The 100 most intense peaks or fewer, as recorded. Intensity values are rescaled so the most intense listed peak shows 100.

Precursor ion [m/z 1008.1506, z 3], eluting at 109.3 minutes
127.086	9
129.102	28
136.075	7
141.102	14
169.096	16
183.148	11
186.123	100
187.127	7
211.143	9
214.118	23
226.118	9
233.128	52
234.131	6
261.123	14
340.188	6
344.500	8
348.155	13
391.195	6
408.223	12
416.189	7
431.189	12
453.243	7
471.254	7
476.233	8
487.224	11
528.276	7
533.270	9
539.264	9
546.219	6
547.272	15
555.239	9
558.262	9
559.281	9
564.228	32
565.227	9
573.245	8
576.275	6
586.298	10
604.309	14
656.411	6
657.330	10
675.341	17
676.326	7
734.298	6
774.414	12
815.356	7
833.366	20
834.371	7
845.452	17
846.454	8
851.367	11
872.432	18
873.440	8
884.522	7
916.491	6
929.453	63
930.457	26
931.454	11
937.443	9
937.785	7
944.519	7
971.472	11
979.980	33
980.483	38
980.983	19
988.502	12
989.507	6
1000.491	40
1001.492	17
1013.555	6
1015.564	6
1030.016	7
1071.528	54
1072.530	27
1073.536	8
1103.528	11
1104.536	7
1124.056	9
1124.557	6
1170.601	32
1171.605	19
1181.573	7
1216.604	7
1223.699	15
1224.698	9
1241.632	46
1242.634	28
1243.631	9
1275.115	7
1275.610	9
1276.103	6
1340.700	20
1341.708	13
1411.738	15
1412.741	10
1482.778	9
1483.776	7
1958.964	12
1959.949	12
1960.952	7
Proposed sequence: NVPYSTDSTVPSASASELIDHALQMNKF 0.90
Mass error: -3.0 ppm | Cleavages seen: 8 of 27 | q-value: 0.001 | Observed mass: 3021.430 Da
Matched peaks:
ion	m/z
immonium Y	136.075
a2	186.123
a2 iso1	187.127
b2	214.118
internal-PYS	348.155
y3-NH3	391.195
y3	408.223
y4	539.264
internal-PYSTD	564.228
internal-PYSTD iso1	565.227
y8-NH3	971.472
y18++	979.980
y18++ iso1	980.483
y18++ iso2	980.983
y8	988.502
y8 iso1	989.507
y20-NH3++	1071.528
y9	1103.528
y9 iso1	1104.536
y10	1216.604
y24++	1275.115
y24++ iso1	1275.610
y24++ iso2	1276.103
y18	1958.964

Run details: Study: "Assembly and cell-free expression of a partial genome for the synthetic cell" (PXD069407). Conditions of this sample: material: cell-free expression reaction (PURE system); time: 16 h at 37 °C; extract: tryptic digest. Protein cleavage by trypsin. Analysis was carried out on Q Exactive.